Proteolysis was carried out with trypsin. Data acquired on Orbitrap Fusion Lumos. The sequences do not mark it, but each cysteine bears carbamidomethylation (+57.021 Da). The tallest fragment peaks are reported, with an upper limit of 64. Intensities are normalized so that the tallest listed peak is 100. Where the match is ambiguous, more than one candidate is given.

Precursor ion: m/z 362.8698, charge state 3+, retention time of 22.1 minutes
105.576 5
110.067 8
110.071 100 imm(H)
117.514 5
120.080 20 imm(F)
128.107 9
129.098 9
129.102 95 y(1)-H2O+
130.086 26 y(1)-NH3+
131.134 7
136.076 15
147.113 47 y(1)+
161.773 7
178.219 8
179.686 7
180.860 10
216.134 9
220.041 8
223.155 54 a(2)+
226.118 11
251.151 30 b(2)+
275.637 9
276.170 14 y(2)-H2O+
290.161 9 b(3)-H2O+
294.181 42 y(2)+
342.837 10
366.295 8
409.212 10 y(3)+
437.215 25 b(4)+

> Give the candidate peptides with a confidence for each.
HIGEIKDFK (0.99)

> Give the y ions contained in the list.
y1, y2 and y3.

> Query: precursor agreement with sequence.
Taking 362.8696 as the calculated m/z, the error equals +0.6 ppm.